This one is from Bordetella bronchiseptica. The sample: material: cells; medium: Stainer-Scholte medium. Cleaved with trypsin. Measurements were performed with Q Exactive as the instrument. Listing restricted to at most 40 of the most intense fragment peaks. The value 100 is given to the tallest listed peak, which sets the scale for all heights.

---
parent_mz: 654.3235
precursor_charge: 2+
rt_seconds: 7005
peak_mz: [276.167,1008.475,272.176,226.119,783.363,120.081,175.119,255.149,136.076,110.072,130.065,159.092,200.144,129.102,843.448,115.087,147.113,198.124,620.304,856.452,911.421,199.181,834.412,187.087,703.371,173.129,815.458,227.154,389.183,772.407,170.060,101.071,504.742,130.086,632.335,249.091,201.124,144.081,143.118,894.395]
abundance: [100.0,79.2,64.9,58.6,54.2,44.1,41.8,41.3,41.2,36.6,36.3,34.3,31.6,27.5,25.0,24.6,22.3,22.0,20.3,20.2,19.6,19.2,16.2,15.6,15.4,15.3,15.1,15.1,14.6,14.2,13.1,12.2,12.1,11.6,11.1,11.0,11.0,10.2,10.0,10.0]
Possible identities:
1. WLPQYTQDTR 99%
Chemical formula: C59H86N16O18 | Monoisotopic mass: 1306.6306 Da | Precursor error: +1.4 ppm | Backbone bonds with an ion: 6 of 9 | From protein: Nucleotide-binding protein BB4511 (BB4511, Q7WEX0) | Taxon: Bordetella bronchiseptica | Measured neutral mass: 1306.632 Da
Marked peaks:
y1	175.119
y2	276.167
y5	620.304
y6	783.363
y7	911.421
y8	1008.475
y8++	504.742
y7-NH3	894.395
a2	272.176
int. PQ-CO	198.124
int. PQ	226.119
int. PQY	389.183
Imm-Q	101.071
Imm-Y	136.076
Imm-W	159.092